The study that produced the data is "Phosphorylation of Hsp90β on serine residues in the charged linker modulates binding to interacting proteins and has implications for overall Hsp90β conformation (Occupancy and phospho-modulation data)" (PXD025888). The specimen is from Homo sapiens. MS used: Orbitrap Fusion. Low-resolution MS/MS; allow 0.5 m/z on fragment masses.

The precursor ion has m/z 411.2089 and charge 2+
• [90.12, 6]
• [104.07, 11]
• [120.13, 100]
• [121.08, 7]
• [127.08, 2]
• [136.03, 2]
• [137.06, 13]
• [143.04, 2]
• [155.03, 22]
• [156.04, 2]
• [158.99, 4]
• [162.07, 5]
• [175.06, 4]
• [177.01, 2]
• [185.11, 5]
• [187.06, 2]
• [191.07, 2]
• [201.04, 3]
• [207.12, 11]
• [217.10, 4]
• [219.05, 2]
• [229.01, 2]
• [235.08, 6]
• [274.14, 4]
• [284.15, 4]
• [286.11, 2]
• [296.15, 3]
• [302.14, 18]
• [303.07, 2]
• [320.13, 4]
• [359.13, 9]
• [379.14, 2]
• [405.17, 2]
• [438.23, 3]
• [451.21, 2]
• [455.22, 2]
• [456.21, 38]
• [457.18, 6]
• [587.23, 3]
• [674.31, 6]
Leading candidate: FSMPGFK(+8)
Estimated confidence: 99%
Formula: C33[13C]6H56N6[15N]2O9S; Calculated mass: 820.4033 Da; Explained intensity: 47%; Neutral mass: 820.403 Da
Peak identities:
• [90.12, 6] (n/a)
• [104.07, 11] (immonium M)
• [120.13, 100] (n/a)
• [121.08, 7] (n/a)
• [127.08, 2] (n/a)
• [136.03, 2] (n/a)
• [137.06, 13] (y1-H2O)
• [143.04, 2] (n/a)
• [155.03, 22] (y1)
• [156.04, 2] (n/a)
• [158.99, 4] (n/a)
• [162.07, 5] (n/a)
• [175.06, 4] (n/a)
• [177.01, 2] (n/a)
• [185.11, 5] (n/a)
• [187.06, 2] (n/a)
• [191.07, 2] (n/a)
• [201.04, 3] (n/a)
• [207.12, 11] (a2)
• [217.10, 4] (b2-H2O)
• [219.05, 2] (n/a)
• [229.01, 2] (n/a)
• [235.08, 6] (b2)
• [274.14, 4] (n/a)
• [284.15, 4] (y2-H2O)
• [286.11, 2] (n/a)
• [296.15, 3] (n/a)
• [302.14, 18] (y2)
• [303.07, 2] (n/a)
• [320.13, 4] (n/a)
• [359.13, 9] (y3)
• [379.14, 2] (n/a)
• [405.17, 2] (n/a)
• [438.23, 3] (y4-H2O)
• [451.21, 2] (n/a)
• [455.22, 2] (n/a)
• [456.21, 38] (y4)
• [457.18, 6] (y4+i)
• [587.23, 3] (y5)
• [674.31, 6] (y6)